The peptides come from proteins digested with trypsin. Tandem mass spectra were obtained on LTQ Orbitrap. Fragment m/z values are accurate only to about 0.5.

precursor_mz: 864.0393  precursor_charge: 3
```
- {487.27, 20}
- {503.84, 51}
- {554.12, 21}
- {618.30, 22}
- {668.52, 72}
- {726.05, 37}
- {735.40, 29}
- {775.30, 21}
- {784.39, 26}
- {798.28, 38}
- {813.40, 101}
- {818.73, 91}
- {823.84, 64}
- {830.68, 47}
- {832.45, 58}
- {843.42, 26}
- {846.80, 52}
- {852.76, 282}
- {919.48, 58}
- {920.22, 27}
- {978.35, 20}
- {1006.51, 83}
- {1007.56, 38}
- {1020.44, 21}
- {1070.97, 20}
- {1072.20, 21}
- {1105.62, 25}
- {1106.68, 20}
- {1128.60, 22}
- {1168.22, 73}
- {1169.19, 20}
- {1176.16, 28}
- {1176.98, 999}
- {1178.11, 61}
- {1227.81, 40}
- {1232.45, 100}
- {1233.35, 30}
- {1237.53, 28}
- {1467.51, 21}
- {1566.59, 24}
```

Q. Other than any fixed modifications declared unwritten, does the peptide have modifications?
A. Yes, report propionamide on C16.

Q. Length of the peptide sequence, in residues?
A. Number of residues: 24.

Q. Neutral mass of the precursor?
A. 2589.096 Da; that is (m/z − 1.00728) times 3.

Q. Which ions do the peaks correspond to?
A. [(487.27, "y4"), (503.84, "y9++"), (668.52, "y12++"), (726.05, "y13++"), (735.40, "b7-H2O"), (775.30, "y7"), (818.73, "y23+++"), (832.45, "y8"), (919.48, "y17++"), (978.35, "b9-H2O"), (1006.51, "y9"), (1007.56, "y9 13C"), (1020.44, "y19++"), (1070.97, "y20++"), (1105.62, "y10"), (1106.68, "y10 13C"), (1176.98, "y22++"), (1237.53, "b12-H2O"), (1467.51, "b14-H2O"), (1566.59, "b15-H2O")]

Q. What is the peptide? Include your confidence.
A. HTPNTSDNEGSDTEVC(+71.04)GSNSPSKR
Reliability: high

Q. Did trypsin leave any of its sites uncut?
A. 1, after K23.

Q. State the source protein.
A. PDZ domain-containing protein 8 (Pdzd8, B9EJ80), residues 963 to 986.

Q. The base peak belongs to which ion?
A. The signal at m/z 1176.98 is annotated y22++: the last 22 residues (PNTSDNEGSDTEVCGSNSPSKR), charge 2+.